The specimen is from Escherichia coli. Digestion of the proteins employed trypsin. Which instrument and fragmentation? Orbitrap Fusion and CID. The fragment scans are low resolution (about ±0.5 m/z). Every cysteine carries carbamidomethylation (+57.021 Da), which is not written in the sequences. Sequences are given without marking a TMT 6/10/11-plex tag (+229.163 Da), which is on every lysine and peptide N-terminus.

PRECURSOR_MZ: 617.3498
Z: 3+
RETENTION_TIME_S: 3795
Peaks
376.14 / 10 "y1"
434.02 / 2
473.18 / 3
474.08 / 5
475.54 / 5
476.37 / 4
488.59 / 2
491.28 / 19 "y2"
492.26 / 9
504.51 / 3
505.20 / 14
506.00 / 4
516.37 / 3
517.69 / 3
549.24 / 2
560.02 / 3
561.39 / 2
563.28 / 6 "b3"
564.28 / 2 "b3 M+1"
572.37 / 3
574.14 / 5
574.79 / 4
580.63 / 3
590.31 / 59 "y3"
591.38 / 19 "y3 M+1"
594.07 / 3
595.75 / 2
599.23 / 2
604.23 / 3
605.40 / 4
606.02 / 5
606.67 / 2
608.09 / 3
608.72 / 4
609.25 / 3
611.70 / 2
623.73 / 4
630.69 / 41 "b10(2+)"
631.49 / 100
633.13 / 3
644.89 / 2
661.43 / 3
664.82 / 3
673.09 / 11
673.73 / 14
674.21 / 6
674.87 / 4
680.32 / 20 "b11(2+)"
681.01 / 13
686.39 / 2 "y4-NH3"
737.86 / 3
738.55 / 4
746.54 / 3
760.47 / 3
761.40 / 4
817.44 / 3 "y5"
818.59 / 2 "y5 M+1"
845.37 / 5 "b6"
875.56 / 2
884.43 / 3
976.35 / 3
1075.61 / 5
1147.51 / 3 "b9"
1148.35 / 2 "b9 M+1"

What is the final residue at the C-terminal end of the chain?
Lysine, written K.

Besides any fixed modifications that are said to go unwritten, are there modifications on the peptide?
Negative.

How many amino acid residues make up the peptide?
It contains 13 residues.

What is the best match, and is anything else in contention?
1) FVSPGQMGNIVDK | 99%

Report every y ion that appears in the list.
y1, y2, y3 and y5.

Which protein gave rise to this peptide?
2-dehydro-3-deoxyphosphooctonate aldolase (kdsA, Q8XDE7), residues 142 to 154.

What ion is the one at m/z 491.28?
The peak at m/z 491.28 belongs to y2, i.e. the last 2 residues (DK), charge 1+.